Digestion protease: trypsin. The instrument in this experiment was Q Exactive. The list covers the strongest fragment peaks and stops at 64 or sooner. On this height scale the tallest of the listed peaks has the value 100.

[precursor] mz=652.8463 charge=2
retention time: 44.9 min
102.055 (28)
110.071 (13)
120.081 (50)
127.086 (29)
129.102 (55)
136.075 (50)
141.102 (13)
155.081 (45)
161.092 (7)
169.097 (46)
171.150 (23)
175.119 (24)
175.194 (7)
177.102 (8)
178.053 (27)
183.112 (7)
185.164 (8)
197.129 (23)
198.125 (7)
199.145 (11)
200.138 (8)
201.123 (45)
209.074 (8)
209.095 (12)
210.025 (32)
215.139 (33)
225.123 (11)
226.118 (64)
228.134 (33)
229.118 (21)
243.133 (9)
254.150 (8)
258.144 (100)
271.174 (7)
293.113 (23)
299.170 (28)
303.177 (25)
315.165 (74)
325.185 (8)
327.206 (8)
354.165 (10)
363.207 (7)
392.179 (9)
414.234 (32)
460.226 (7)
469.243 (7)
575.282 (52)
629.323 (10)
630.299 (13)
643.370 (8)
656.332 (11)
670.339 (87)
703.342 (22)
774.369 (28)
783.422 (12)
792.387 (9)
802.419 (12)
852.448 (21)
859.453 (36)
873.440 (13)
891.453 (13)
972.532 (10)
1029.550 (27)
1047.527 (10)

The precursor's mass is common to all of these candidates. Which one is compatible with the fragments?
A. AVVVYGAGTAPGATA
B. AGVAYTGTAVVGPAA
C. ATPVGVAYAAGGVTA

Candidate B, AGVAYTGTAVVGPAA. For the b and y ions, the match counts are 0 for A, 8 for B and 0 for C.

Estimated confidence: 0.99
Labelled peaks:
258.144 y3
315.165 y4
226.118 GPA internal
136.075 imm. Y
228.134 b3
414.234 y5
299.170 b4
774.369 b9-H2O
703.342 b8-H2O
891.453 b10
873.440 b10-H2O
792.387 b9
254.150 VGP internal
325.185 VGPA internal
200.138 a3
161.092 y2
271.174 a4